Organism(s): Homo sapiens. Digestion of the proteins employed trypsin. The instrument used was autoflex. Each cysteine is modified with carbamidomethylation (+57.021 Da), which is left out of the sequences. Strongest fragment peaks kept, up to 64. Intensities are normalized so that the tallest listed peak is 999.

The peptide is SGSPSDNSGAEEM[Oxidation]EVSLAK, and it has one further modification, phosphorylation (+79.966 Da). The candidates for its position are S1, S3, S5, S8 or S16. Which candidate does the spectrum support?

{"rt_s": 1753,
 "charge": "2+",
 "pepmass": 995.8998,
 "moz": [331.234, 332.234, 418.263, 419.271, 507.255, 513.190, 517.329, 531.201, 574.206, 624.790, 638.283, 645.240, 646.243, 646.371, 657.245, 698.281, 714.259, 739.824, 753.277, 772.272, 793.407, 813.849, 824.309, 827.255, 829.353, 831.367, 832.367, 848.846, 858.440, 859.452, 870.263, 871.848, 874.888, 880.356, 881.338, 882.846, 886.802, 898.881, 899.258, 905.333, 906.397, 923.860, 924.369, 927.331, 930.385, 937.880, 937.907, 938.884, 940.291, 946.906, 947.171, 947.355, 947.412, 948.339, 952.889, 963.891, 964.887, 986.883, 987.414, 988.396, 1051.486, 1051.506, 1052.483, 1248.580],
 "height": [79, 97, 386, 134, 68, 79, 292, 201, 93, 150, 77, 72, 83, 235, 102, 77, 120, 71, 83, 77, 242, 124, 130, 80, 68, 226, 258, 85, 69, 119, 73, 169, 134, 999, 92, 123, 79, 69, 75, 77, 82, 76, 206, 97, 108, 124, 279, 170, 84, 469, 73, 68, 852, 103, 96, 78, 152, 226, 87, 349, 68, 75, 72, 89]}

A modification at S8 accounts for b(6) at 531.201 and b(7) at 645.240, whereas one at S5 does not. The modification must be on S8, not on S3, to fit b(6) at 531.201, b(7) at 645.240 and y(16)++ at 880.356. ion(s): b(6) at 531.201, y(16)++ at 880.356 and y(17)++ at 923.860 | fits: S8 | does not fit: S1. The modified site is S8, giving SGSPSDNS[Phospho]GAEEM[Oxidation]EVSLAK.

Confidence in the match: very strong
Peak annotations: 331.234 -> y(3); 418.263 -> y(4); 513.190 -> b(6)-H2O; 517.329 -> y(5); 531.201 -> b(6); 624.790 -> y(12)-H3PO4++; 645.240 -> b(7); 646.371 -> y(6); 714.259 -> b(8)-H3PO4; 793.407 -> y(7); 831.367 -> y(16)-H3PO4++; 871.848 -> y(16)-NH3++; 874.888 -> y(17)-H3PO4++; 880.356 -> y(16)++; 923.860 -> y(17)++; 940.291 -> b(10); 946.906 -> precursor-H3PO4++; 947.412 -> precursor-H3PO4++ iso1; 963.891 -> precursor-CH4SO++; 986.883 -> precursor-H2O++; 1051.506 -> y(9); 1248.580 -> y(12)-H3PO4